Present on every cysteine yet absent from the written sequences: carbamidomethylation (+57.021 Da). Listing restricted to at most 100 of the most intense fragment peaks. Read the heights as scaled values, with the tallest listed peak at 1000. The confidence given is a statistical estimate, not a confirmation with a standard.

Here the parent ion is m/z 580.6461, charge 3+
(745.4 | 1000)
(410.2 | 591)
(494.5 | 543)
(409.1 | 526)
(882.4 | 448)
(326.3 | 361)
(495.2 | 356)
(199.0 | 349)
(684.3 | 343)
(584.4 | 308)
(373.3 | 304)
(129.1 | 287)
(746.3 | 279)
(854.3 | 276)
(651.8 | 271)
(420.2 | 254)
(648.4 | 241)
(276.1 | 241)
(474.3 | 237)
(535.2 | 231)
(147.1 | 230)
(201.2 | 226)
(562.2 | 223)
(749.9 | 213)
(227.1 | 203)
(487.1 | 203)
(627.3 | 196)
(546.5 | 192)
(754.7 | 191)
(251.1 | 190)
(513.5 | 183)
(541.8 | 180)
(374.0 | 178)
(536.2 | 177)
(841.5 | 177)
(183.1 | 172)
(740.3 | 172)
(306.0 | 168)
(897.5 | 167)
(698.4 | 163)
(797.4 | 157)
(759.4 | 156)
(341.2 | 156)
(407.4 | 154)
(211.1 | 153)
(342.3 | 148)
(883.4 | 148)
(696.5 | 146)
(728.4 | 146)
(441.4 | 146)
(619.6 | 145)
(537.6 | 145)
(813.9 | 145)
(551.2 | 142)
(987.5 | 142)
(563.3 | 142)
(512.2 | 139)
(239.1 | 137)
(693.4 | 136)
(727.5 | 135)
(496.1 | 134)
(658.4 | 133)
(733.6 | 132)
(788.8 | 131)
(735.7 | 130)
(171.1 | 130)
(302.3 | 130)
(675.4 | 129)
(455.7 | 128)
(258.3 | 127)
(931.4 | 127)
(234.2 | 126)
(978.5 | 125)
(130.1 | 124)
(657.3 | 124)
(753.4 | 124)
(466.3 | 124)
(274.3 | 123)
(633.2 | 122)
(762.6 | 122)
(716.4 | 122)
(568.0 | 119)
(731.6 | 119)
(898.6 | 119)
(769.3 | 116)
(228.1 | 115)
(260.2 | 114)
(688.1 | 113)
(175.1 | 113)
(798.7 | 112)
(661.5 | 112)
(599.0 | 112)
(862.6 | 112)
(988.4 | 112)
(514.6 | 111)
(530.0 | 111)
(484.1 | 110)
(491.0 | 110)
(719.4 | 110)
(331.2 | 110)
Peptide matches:
* GKIPEVEEIPLDWSK (0.98)
Calculated mass: 1738.9142 Da
Error: +1.3 ppm
Order taken from the database: G1-P4, E5-E7
Explained peaks: 147.1 y_1, 234.2 y_2, 420.2 y_3, 535.2 y_4, 648.4 y_5, 745.4 y_6, 373.3 y_6++, 987.5 y_8, 494.5 y_8++, 199.0 b_4++, 753.4 b_7, 882.4 b_8, 797.4 b_14++, 129.1 y_1-H2O, 728.4 y_6-NH3, 746.3 y_6 iso1, 883.4 b_8 iso1, 988.4 y_8 iso1

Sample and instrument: Material from Arabidopsis thaliana was analysed. Conditions of this sample: treatment: CLE45 peptide; material: roots; dose: 20 nM; time: 3 h treatment; extract: anti-GFP immunoprecipitate, gel lane 15-250 kDa. Digestion enzyme: trypsin. Note that the instrument was Orbitrap Fusion. Low-resolution MS/MS; allow 0.5 m/z on fragment masses.